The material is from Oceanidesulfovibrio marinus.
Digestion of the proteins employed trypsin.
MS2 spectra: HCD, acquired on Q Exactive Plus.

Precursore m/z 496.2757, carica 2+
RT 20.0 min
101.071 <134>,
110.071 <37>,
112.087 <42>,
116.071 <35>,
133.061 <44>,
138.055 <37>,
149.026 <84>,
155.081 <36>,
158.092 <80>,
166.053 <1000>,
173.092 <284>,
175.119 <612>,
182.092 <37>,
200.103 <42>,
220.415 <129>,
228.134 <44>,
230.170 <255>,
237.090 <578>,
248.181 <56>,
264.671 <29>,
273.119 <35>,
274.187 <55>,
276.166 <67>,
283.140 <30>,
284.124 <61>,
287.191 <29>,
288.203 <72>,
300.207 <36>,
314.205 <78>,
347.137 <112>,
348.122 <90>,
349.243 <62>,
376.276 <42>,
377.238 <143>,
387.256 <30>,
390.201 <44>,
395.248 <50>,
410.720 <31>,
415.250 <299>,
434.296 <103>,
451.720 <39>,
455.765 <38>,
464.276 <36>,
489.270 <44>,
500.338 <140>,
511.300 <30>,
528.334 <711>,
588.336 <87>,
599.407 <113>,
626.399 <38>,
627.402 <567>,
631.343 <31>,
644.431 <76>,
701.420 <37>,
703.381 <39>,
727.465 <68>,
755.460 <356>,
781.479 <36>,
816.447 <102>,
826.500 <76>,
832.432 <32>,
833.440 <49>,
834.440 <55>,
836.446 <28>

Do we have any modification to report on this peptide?
Yes, the peptide is modified: a TMT 6/10/11-plex tag on the N-terminus and oxidation on M7.

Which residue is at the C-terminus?
Methionine [M].

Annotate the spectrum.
[(166.053, "y(1) +M(ox)"), (237.090, "y(2) +A"), (287.191, "b(1) +(tmt)-G"), (415.250, "b(2) +Q"), (528.334, "b(3) +L"), (627.402, "b(4) +V"), (755.460, "b(5) +Q"), (826.500, "b(6) +A"), (173.092, "y(2)-CH4SO"), (347.137, "y(3)-H2O"), (348.122, "y(3)-NH3"), (387.256, "a(2)"), (500.338, "a(3)"), (599.407, "a(4)"), (727.465, "a(5)"), (464.276, "p-CH4SO++"), (200.103, "int. QA"), (228.134, "int. VQ"), (101.071, "immonium Q"), (230.170, "whole tag")]

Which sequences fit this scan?
(tmt)-GQLVQAM(ox)
Match confidence: very high, 99%

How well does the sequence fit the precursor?
The error is -0.3 ppm, given a calculated m/z of 496.2758.

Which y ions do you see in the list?
y1 and y2.

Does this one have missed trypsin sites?
None present.